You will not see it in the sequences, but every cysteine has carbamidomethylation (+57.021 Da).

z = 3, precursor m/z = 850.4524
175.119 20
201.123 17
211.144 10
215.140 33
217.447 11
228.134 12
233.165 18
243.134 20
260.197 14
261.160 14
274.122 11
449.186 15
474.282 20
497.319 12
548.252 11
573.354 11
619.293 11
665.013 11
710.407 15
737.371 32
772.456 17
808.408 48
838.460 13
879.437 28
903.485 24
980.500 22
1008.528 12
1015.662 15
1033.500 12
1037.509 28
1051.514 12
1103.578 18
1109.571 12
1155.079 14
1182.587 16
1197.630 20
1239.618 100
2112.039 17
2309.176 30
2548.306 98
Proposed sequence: LFSPLHALNFGIGGDATQHVLWR (good, 90%)
Share of listed intensity explained: 32% | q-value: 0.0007 | Protein: Platelet-activating factor acetylhydrolase IB subunit alpha1 (pafah1b3, Q7ZTU4) | Position in protein: 61-83 | Taxon: Danio rerio | Neutral mass: 2548.335 Da
Fragment matches: 175.119 [y1+], 228.134 [GIG internal], 233.165 [a2+], 261.160 [b2+], 474.282 [y3+], 573.354 [y4+], 710.407 [y5+], 838.460 [y6+], 980.500 [b19-NH3++], 1182.587 [y10+], 1197.630 [b11+], 1239.618 [y11+]

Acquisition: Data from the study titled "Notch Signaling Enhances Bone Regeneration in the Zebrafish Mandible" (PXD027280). The origin of the sample is Danio rerio. The protease used was trypsin. Acquisition was done on Q Exactive HF. Processing: isotope clusters collapsed and converted to charge 1; other peaks left as measured.